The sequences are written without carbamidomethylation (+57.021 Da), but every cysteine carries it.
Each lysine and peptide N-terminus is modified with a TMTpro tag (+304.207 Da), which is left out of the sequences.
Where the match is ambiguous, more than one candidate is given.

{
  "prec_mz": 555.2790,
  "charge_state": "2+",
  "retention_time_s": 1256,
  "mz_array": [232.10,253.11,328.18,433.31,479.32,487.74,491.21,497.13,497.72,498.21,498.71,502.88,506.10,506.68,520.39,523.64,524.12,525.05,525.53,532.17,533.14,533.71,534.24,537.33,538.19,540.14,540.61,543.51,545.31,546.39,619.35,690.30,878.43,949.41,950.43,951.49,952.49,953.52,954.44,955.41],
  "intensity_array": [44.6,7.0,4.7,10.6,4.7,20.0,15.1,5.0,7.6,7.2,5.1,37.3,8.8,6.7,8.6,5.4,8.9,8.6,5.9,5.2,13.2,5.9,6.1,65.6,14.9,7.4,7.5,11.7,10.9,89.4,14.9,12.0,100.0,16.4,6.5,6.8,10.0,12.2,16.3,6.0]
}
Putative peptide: GQESGDGR (prob. 90%)
Error: +0.1 ppm | Matched intensity: 40% | Bonds covered: 2 of 7 | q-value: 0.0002 | Protein: Putative secreted protein (KY5_6592c, A0A291QIJ2) | Position in protein: 319-326 | Neutral mass: 1108.543 Da | Residues the ladder does not order: G1-E3, S4-D6, G7-R8
Explained peaks: 232.10 y(2), 491.21 y(5), 546.39 p-H2O^2, 619.35 b(3), 878.43 b(6)

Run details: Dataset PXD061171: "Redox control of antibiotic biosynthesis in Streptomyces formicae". Taxonomy: Streptomyces formicae. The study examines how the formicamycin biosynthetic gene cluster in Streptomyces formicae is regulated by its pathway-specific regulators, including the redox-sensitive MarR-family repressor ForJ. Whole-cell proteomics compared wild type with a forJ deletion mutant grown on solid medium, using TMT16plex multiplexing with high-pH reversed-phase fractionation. Sample conditions: material: whole-cell biomass; medium: SFM agar; time: 5 days growth. Digestion was done with trypsin. MS/MS on Orbitrap Eclipse, fragmentation by CID. Fragment tolerance: 0.5 m/z.